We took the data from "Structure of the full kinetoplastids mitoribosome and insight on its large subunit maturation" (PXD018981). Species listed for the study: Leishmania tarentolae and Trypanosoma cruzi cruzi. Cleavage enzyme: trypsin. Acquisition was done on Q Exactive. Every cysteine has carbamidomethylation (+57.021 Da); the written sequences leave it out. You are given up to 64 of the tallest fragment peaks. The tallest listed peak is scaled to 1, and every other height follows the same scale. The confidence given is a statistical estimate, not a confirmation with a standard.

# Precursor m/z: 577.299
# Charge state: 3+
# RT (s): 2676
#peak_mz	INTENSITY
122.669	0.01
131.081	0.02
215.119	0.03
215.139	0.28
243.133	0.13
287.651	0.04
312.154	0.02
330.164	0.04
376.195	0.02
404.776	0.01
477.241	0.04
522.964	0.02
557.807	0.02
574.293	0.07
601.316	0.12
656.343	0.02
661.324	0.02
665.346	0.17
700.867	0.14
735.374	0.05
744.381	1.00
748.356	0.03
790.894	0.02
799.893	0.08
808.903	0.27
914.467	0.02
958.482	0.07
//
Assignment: LESAQSRPISSPTGSGR
Probability correct: 99%
Modifications: none | Elemental formula: C70H120N24O27 | Share of listed intensity explained: 93% | Bond coverage: 11 of 16 | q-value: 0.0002 | Organism: Trypanosoma cruzi | Residues the ladder does not order: R7-I9, G14-R17
Peak annotations: 744.381: y15 2+, 215.139: a2, 808.903: y16 2+, 665.346: y13 2+, 700.867: y14 2+, 243.133: b2, 601.316: y12 2+, 799.893: y16-H2O 2+, 574.293: y6, 735.374: y15-H2O 2+, 287.651: y6 2+, 477.241: y5, 330.164: b3, 748.356: y8, 376.195: y4, 557.807: y11 2+, 656.343: y13-H2O 2+, 661.324: y7, 312.154: b3-H2O